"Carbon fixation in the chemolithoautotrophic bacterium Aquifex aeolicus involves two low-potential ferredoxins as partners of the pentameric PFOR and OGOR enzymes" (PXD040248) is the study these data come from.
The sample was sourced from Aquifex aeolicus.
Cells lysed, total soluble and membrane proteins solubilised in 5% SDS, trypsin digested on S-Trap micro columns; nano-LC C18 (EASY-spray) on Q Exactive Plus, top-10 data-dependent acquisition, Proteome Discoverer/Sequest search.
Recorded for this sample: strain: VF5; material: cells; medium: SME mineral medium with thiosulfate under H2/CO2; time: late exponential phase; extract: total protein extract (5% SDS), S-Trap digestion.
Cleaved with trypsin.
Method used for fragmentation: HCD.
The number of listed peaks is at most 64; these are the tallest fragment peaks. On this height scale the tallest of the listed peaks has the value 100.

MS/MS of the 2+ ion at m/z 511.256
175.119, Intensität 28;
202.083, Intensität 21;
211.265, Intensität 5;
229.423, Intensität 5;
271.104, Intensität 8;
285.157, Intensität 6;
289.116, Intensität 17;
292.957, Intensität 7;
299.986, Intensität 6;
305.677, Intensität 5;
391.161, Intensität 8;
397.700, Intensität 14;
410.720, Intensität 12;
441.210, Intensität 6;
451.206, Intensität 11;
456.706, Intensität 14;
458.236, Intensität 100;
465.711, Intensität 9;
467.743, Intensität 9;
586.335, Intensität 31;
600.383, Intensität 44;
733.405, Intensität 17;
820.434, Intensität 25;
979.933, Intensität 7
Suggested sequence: SNSFKPADR
Chance of being right: 0.99
Alternatives: none found
Calculated monoisotopic mass: 1020.4989 Da | Explained intensity: 68% | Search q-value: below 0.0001 | Protein match: DMSO reductase chain A (dmsA, O67280) | Residues: 318-326 | Species: Aquifex aeolicus
Labelled peaks: y1 at 175.119; y4 at 458.236; y5 at 586.335; y6 at 733.405; y7 at 820.434; y7++ at 410.720; y8++ at 467.743; b2 at 202.083; b3 at 289.116; y4-NH3 at 441.210; y5-NH3++ at 285.157; b3-H2O at 271.104